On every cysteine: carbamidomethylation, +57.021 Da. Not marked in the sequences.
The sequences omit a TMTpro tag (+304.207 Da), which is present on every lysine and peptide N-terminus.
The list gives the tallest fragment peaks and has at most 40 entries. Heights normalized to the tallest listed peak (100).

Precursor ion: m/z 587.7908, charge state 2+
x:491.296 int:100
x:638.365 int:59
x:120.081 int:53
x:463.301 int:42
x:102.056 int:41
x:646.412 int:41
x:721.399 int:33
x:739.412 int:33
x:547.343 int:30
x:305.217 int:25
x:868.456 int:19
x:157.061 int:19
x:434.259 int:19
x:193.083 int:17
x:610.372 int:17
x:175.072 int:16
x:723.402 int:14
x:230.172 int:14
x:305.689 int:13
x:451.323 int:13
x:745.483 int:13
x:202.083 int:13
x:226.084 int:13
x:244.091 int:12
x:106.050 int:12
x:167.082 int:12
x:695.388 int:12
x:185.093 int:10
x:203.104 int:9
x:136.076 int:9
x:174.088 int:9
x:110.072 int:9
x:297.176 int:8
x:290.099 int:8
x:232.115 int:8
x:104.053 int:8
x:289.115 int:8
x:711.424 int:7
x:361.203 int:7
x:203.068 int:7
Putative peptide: WFTENSS
Est. probability: 0.99
Close rivals: none
Mods: only the fixed ones
Calculated mass: 1173.5627 Da
Error: +3.7 ppm
Residues whose order the peaks leave open: none
What each peak is: 102.056 Imm-E | 106.050 y1 | 120.081 Imm-F | 174.088 internal-NS-CO | 175.072 y2-H2O | 193.083 y2 | 202.083 internal-NS | 289.115 y3-H2O | 290.099 y3-NH3 | 305.217 intact tag | 463.301 a1 | 491.296 b1 | 610.372 a2 | 638.365 b2 | 711.424 a3 | 721.399 b3-H2O | 739.412 b3 | 868.456 b4

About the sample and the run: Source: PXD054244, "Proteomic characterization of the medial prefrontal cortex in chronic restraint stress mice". The sample was prepared from Mus musculus. Recorded for this sample: material: medial prefrontal cortex. The digest was prepared with trypsin. These spectra were measured on Orbitrap Fusion Lumos.